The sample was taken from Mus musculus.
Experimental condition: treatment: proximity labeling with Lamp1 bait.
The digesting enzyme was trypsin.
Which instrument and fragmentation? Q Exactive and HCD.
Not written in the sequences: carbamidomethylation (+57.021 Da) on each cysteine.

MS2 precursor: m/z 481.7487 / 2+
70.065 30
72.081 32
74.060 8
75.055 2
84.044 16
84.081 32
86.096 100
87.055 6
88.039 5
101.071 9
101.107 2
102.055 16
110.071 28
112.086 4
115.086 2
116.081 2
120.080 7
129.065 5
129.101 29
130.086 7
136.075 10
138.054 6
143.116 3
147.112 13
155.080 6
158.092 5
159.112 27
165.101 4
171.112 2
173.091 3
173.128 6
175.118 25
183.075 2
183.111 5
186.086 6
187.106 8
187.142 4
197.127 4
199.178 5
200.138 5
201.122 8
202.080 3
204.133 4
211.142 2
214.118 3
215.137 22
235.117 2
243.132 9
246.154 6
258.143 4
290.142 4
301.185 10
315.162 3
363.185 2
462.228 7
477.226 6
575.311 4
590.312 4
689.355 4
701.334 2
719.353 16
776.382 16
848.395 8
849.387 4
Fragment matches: 175.118 is y1+ +R, 246.154 is y2+ +A, 462.228 is y4+ +SE, 575.311 is y5+ +L, 689.355 is y6+ +N, 776.382 is y7+ +S, 187.106 is b2+ +SV, 158.092 is y1-NH3+, 159.112 is a2+, 315.162 is SNL internal, 72.081 is imm(V), 84.044 is imm(E-H2O), 86.096 is imm(L/I), 87.055 is imm(N), 102.055 is imm(E), 112.086 is imm(R-NH3)
Proposed peptide: SVSNLSEAR
Est. probability: 95%
Mods: none
Precursor mass error: -0.0 ppm
Cleavages seen: 6 of 8
Protein match: Cyclin-dependent kinase-like 5 (Cdkl5, Q3UTQ8)
Observed mass: 961.483 Da
Looks chimeric with: LEELNSEK, charge 2, m/z 481.25; its peaks: 147.112 is y1+, 243.132 is b2+, 363.185 is y3+, 477.226 is y4+, 590.312 is y5+, 719.353 is y6+, 848.395 is y7+